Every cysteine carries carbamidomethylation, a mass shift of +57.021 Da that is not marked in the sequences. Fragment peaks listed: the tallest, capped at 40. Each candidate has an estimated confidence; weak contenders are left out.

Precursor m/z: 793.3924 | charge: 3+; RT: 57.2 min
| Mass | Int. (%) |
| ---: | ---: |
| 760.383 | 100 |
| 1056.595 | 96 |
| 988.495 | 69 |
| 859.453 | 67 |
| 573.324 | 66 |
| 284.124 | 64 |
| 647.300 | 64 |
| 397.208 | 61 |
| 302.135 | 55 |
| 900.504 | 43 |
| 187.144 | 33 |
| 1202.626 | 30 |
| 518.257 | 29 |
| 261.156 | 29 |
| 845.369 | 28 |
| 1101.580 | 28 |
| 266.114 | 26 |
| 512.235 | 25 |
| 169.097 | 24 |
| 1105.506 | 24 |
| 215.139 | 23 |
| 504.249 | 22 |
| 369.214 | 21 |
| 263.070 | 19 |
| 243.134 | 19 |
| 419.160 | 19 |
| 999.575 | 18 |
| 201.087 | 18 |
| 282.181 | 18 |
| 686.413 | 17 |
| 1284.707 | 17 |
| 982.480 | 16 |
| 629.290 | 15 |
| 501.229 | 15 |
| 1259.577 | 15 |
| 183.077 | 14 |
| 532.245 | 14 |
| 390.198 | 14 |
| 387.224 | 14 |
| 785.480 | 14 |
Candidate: EATLPAIDDSYTLEVIEQENK
Conf.: 0.99
Mods: none
Elemental formula: C103H164N24O40
Calculated mass: 2377.1537 Da
Mass error: +0.7 ppm
Cleavages seen: 12 of 20
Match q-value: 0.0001
Residues the ladder does not order: E1-A2, P5-Y11, N20-K21
Marked peaks: y2 at 261.156; y3 at 390.198; y4 at 518.257; y5 at 647.300; y6 at 760.383; y7 at 859.453; y8 at 988.495; y9 at 1101.580; y10 at 1202.626; y17^2+ at 982.480; b2 at 201.087; b3 at 302.135; y4-NH3 at 501.229; y5-H2O at 629.290; b2-H2O at 183.077; b3-H2O at 284.124; b4-H2O at 397.208; b12-H2O at 1259.577; PA internal at 169.097; TL-CO internal at 187.144; TL internal at 215.139; LE internal at 243.134; LPA internal at 282.181; PAIDD internal at 512.235

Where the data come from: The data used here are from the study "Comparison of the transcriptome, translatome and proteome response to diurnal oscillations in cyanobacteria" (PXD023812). Organism of origin: Synechocystis sp. PCC 6803 substr. GT-I. The peptides come from proteins digested with trypsin. The instrument in this experiment was Q Exactive HF; ions were fragmented by HCD.